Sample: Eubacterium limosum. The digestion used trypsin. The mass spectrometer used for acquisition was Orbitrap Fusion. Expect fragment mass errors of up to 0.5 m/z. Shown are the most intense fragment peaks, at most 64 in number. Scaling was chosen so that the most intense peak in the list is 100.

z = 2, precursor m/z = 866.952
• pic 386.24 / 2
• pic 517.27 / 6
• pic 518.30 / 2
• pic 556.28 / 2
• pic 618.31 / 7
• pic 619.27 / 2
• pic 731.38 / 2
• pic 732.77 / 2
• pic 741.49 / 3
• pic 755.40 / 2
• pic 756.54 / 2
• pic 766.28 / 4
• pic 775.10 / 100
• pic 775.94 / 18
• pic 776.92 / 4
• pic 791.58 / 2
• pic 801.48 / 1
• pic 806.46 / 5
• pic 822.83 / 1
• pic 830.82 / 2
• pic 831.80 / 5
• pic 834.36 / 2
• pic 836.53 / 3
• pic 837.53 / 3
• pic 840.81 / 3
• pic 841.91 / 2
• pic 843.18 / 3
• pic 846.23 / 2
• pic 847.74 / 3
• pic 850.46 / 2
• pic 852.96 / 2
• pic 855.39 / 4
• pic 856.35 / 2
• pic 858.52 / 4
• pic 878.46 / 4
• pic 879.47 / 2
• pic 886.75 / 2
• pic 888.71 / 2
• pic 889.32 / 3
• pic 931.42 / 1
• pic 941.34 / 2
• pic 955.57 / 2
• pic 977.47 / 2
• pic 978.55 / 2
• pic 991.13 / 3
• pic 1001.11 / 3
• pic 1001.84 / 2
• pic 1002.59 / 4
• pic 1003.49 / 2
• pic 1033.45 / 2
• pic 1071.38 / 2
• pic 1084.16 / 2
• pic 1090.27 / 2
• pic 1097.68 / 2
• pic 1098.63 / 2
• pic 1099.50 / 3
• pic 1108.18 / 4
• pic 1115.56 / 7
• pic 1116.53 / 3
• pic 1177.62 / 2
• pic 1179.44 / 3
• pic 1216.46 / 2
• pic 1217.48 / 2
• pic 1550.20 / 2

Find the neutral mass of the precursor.
1731.889 Da = 2 × (m/z − 1.00728).

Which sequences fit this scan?
#1 AIPNC[+57.0215]SIVFITPSDAK: 0.99

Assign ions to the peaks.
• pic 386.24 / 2 [none]
• pic 517.27 / 6 [y5]
• pic 518.30 / 2 [y5 isotope]
• pic 556.28 / 2 [b5]
• pic 618.31 / 7 [y6]
• pic 619.27 / 2 [y6 isotope]
• pic 731.38 / 2 [y7]
• pic 732.77 / 2 [none]
• pic 741.49 / 3 [none]
• pic 755.40 / 2 [none]
• pic 756.54 / 2 [none]
• pic 766.28 / 4 [none]
• pic 775.10 / 100 [y14++]
• pic 775.94 / 18 [none]
• pic 776.92 / 4 [none]
• pic 791.58 / 2 [none]
• pic 801.48 / 1 [none]
• pic 806.46 / 5 [none]
• pic 822.83 / 1 [none]
• pic 830.82 / 2 [none]
• pic 831.80 / 5 [none]
• pic 834.36 / 2 [none]
• pic 836.53 / 3 [none]
• pic 837.53 / 3 [none]
• pic 840.81 / 3 [none]
• pic 841.91 / 2 [none]
• pic 843.18 / 3 [none]
• pic 846.23 / 2 [none]
• pic 847.74 / 3 [none]
• pic 850.46 / 2 [none]
• pic 852.96 / 2 [none]
• pic 855.39 / 4 [b8]
• pic 856.35 / 2 [b8 isotope]
• pic 858.52 / 4 [none]
• pic 878.46 / 4 [y8]
• pic 879.47 / 2 [y8 isotope]
• pic 886.75 / 2 [none]
• pic 888.71 / 2 [none]
• pic 889.32 / 3 [none]
• pic 931.42 / 1 [none]
• pic 941.34 / 2 [none]
• pic 955.57 / 2 [none]
• pic 977.47 / 2 [y9]
• pic 978.55 / 2 [y9 isotope]
• pic 991.13 / 3 [none]
• pic 1001.11 / 3 [none]
• pic 1001.84 / 2 [none]
• pic 1002.59 / 4 [b9]
• pic 1003.49 / 2 [b9 isotope]
• pic 1033.45 / 2 [none]
• pic 1071.38 / 2 [none]
• pic 1084.16 / 2 [none]
• pic 1090.27 / 2 [none]
• pic 1097.68 / 2 [none]
• pic 1098.63 / 2 [b10-NH3]
• pic 1099.50 / 3 [none]
• pic 1108.18 / 4 [none]
• pic 1115.56 / 7 [b10]
• pic 1116.53 / 3 [b10 isotope]
• pic 1177.62 / 2 [none]
• pic 1179.44 / 3 [none]
• pic 1216.46 / 2 [none]
• pic 1217.48 / 2 [none]
• pic 1550.20 / 2 [none]

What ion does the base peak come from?
Identity of m/z 775.10: y14++ - the last 14 residues (PNCSIVFITPSDAK), charge 2+.

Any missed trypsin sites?
Zero missed sites.